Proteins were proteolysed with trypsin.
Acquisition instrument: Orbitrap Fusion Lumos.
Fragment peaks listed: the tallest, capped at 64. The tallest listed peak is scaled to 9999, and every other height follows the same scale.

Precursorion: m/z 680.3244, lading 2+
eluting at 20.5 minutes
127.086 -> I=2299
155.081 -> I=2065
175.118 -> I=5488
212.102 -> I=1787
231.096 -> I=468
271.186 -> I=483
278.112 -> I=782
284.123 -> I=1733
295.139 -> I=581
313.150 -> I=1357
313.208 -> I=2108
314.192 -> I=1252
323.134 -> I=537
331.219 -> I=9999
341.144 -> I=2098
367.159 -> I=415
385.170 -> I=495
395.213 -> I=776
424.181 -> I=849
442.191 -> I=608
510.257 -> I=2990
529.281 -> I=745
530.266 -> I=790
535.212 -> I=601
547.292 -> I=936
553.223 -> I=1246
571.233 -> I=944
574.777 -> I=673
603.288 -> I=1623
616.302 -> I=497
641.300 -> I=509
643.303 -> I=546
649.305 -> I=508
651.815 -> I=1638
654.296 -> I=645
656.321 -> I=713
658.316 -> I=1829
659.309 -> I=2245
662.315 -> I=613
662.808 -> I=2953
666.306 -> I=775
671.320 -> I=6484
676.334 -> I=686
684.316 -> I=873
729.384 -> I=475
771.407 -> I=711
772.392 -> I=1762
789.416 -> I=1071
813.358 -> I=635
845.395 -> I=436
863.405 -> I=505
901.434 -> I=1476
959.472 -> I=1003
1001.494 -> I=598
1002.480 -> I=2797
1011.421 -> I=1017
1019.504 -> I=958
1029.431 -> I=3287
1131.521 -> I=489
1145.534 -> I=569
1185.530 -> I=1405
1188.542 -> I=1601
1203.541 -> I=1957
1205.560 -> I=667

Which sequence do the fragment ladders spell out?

Neutral mass 1358.634 Da (precursor m/z 680.3244, 2+).

We read the y series from the C-terminus, starting from water plus a proton (19.018):
y1 175.118: +156.100 = R
y2 331.219: +156.101 = R
y4 547.292: +216.073 = perhaps D + T, or E + S (order unknown)
y5 676.334: +129.042 = E
y6 789.416: +113.082 = L/I
y8 1019.504: +230.088 = perhaps E + T (order unknown)
y10 1205.560: +186.056 = perhaps A + D, or E + G (order unknown)
From: last y ion; to: whole peptide (MH+); difference: 154.08 = perhaps G + P (order unknown)

Beginning at a proton (1.007), read the b ions from the N-terminus:
b2 155.081: +154.074 = perhaps G + P (order unknown)
b3 212.102: +57.021 = G
b4 341.144: +129.042 = E
b5 442.191: +101.047 = T
b6 571.233: +129.042 = E
b7 684.316: +113.083 = L/I
b8 813.358: +129.042 = E
b10 1029.431: +216.073 = perhaps D + T, or E + S (order unknown)
b11 1185.530: +156.099 = R
Going from the last b ion to the whole peptide (MH+ minus water): 156.10 = R

These singly charged ions give only part of the sequence: <154.074>GETELE<216.073>RR. Any L could be I.

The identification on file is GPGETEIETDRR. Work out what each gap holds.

GP weighs 154.074, for the gap of 154.074.
TD weighs 216.075, for the gap of 216.073.
Its calculated mass is 1358.643 Da, and the precursor gives 1358.634.

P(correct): 99%
Fragment annotation: 127.086 (a2), 155.081 (b2), 175.118 (y1), 212.102 (b3), 231.096 (int(ET)), 284.123 (int(PGE)), 313.150 (a4), 313.208 (y2-H2O), 314.192 (y2-NH3), 323.134 (b4-H2O), 331.219 (y2), 341.144 (b4), 385.170 (int(PGET)), 395.213 (y6++), 424.181 (b5-H2O), 442.191 (b5), 510.257 (y8++), 529.281 (y4-H2O), 530.266 (y4-NH3), 547.292 (y4), 553.223 (b6-H2O), 571.233 (b6), 574.777 (y9++), 603.288 (y10++), 643.303 (y11-NH3++), 651.815 (y11++), 656.321 (a7), 659.309 (y5-NH3), 666.306 (b7-H2O), 671.320 (precursor-H2O++), 676.334 (y5), 684.316 (b7), 771.407 (y6-H2O), 772.392 (y6-NH3), 789.416 (y6), 813.358 (b8), 901.434 (y7-NH3), 1001.494 (y8-H2O), 1002.480 (y8-NH3), 1011.421 (b10-H2O), 1019.504 (y8), 1029.431 (b10), 1131.521 (y9-NH3), 1185.530 (b11), 1188.542 (y10-NH3), 1205.560 (y10)